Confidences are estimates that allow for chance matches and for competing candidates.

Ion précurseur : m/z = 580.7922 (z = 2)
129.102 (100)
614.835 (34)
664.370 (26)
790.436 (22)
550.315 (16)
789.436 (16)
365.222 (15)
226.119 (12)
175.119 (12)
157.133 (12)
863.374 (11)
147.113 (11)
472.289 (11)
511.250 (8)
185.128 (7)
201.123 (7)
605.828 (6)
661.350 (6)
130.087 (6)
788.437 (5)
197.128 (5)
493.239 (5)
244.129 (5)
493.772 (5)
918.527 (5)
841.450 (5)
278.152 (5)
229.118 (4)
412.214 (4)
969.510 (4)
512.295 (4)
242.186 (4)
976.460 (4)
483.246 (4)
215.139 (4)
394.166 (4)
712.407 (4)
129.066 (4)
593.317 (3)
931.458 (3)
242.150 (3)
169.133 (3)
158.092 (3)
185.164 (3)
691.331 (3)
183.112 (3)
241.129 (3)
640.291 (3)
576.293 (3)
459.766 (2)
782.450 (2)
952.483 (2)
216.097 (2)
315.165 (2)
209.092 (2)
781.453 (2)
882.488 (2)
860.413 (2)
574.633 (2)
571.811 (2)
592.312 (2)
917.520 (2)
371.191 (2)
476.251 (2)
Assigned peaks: y1-18 at 129.102 | a2 at 157.133 | y8 at 863.374 | y1 at 147.113 | b2 at 185.128 | y1-17 at 130.087 | y9 at 976.460 | y6 at 691.331 | y5 at 576.293
Candidates: {"ALIGDDSNVEK": 0.90}
Elemental formula: C48H81N13O20
Calculated mass: 1159.5721 Da
Neutral mass: 1159.570 Da
Probable co-eluting peptide: GAIKPVSQVMK, 2+, precursor 579.34. Ions: b2 at 129.066 | b3 at 242.150 | y2 at 278.152 | y5 at 592.312 | b8 at 781.453 | y7 at 788.437

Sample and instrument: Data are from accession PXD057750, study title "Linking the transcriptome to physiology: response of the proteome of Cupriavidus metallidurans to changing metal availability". The sample was prepared from Cupriavidus metallidurans CH34. Recorded for this sample: medium: Tris-buffered mineral salt medium with sodium gluconate. Proteins were subjected to digestion with trypsin. Spectra from Orbitrap Exploris 480, fragmentation method HCD.